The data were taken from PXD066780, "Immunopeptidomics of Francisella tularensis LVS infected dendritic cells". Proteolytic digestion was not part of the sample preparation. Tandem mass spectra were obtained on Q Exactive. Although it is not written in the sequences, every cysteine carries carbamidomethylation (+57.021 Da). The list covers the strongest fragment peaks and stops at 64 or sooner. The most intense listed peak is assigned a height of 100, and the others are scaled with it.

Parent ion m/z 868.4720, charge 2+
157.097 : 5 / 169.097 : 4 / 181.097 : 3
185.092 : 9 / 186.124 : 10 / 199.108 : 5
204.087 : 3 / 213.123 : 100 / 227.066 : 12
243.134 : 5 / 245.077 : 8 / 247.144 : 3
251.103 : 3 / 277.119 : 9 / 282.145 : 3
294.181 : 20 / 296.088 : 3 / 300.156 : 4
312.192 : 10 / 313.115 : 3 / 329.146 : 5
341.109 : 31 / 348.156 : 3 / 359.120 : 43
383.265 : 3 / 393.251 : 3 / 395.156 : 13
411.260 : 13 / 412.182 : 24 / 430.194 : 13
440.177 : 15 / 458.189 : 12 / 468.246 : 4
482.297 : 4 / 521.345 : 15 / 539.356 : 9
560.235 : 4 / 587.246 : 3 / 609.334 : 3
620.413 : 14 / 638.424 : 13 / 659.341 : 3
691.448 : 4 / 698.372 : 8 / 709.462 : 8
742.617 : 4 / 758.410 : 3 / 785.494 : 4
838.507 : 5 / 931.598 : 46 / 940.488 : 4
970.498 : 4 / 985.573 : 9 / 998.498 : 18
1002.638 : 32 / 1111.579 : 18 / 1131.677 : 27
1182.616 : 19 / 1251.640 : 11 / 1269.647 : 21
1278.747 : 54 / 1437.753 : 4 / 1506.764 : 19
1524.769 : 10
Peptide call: EDNVFEAPTLVKVFK
Conf.: 0.99
Calculated monoisotopic mass: 1734.9192 Da; Precursor error: +5.9 ppm; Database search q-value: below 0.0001; Protein match: CD166 antigen (Alcam, Q61490); Taxon: Mus musculus
Labelled peaks: 169.097: internal AP | 181.097: internal PT-H2O | 199.108: internal PT | 227.066: b2-H2O | 245.077: b2 | 247.144: internal VF | 277.119: internal FE | 294.181: y2 | 312.192: internal PTL | 329.146: internal DNV | 341.109: b3-H2O | 348.156: internal FEA | 359.120: b3 | 393.251: y3 | 411.260: internal PTLV | 430.194: a4 | 440.177: b4-H2O | 458.189: b4 | 521.345: y4 | 539.356: internal PTLVK | 587.246: b5-H2O | 620.413: y5 | 638.424: internal PTLVKV | 931.598: y8 | 1002.638: y9 | 1131.677: y10 | 1278.747: y11